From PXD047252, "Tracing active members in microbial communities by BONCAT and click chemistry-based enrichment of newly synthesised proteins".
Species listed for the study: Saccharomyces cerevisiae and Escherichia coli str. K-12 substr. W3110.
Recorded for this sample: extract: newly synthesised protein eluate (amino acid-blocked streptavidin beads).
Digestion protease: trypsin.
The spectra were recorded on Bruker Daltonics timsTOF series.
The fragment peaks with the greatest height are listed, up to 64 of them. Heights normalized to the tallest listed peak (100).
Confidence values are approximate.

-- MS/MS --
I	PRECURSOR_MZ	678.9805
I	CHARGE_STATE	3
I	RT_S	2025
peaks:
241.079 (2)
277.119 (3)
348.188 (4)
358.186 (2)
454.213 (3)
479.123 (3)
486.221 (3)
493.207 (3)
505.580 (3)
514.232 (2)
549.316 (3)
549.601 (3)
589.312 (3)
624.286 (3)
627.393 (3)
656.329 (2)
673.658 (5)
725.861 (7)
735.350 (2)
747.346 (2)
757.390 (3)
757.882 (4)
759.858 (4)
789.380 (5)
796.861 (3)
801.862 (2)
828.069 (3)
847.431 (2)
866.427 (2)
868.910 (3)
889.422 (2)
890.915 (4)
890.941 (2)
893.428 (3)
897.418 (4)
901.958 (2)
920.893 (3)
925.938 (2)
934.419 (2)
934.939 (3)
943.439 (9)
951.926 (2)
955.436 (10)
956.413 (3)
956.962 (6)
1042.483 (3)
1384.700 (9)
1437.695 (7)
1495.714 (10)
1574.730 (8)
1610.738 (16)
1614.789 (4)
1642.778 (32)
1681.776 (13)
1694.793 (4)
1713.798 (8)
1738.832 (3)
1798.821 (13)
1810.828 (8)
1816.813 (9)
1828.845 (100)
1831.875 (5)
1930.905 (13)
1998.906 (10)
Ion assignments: -
Candidate peptides: no confident match